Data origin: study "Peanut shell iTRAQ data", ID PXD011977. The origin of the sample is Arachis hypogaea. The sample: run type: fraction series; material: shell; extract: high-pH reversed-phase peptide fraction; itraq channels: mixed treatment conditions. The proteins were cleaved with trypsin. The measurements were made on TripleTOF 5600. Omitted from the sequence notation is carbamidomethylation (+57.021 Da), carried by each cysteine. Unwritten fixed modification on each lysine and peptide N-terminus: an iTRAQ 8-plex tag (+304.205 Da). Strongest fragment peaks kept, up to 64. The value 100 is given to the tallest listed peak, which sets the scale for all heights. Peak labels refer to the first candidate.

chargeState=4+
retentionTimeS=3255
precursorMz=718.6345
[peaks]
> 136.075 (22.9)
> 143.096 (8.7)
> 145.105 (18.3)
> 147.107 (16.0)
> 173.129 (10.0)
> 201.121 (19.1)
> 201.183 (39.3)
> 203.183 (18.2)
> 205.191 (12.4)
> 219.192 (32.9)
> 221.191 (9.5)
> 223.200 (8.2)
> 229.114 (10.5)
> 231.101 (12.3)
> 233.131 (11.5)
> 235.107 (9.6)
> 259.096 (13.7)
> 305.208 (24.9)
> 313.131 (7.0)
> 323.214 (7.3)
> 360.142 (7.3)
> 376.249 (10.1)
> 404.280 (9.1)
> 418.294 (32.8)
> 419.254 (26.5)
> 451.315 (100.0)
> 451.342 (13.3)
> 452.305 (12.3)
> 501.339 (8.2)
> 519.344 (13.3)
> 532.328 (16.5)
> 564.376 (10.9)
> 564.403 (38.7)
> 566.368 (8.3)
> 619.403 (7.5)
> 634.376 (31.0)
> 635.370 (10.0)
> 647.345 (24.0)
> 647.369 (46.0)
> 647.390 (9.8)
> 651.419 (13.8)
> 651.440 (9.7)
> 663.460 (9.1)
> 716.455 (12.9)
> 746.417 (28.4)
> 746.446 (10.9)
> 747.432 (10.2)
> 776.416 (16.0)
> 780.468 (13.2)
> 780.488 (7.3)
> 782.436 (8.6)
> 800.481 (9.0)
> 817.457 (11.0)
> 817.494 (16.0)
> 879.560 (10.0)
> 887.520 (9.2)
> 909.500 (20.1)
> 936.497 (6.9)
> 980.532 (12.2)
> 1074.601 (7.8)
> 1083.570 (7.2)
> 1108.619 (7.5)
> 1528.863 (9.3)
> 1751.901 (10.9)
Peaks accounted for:
451.315: y1+
564.403: y2+
651.440: y3+
780.468: y4+
879.560: y5+
419.254: b1+
647.369: b3+
746.446: b4+
817.457: b5+
360.142: internal TEE
First choice: NLDVASSTEEVDIDSLVESLK
Reliability: 0.90
Competing matches: none in contention
PTMs: only the fixed ones | Chemical formula: C109[13C]14H207N29[15N]2O46 | Precursor error: -4.6 ppm | Cleavages seen: 9 of 20 | Protein: Carbohydrate kinase PfkB domain-containing protein (Ahy_A02g008275, A0A445EE45) | Position in protein: 284-304 | Protein's organism: Arachis hypogaea | Residues whose order the peaks leave open: L2-D3, S6-L16